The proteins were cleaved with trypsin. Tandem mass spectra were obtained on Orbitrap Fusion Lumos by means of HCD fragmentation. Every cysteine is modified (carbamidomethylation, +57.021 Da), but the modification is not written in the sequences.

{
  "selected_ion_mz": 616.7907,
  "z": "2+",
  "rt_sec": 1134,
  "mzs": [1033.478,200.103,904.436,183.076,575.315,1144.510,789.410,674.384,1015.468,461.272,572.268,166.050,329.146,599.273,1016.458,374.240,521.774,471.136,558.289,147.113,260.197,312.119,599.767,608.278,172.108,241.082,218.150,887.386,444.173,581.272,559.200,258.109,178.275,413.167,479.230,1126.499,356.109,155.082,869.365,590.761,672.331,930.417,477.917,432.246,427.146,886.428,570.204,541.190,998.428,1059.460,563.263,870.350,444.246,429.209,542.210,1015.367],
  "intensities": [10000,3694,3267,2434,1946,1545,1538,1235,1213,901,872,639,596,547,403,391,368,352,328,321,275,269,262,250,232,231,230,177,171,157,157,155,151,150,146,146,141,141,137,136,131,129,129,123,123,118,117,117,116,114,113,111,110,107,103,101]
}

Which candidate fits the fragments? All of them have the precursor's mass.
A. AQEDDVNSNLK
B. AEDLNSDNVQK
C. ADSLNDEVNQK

Option A.

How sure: confident, 99%
Identified fragments: 1033.478: y9; 200.103: b2; 904.436: y8; 183.076: b2-17; 575.315: y5; 1144.510: y10-17; 789.410: y7; 674.384: y6; 1015.468: y9-18; 461.272: y4; 572.268: y10-18(2+); 329.146: b3; 1016.458: y9-17; 374.240: y3; 558.289: y5-17; 147.113: y1; 260.197: y2; 312.119: b3-17; 608.278: p-17(2+); 172.108: a2; 444.173: b4; 581.272: y10(2+); 559.200: b5; 258.109: internal-QE; 427.146: b4-17; 886.428: y8-18; 541.190: b5-18; 444.246: y4-17; 429.209: internal-NSNL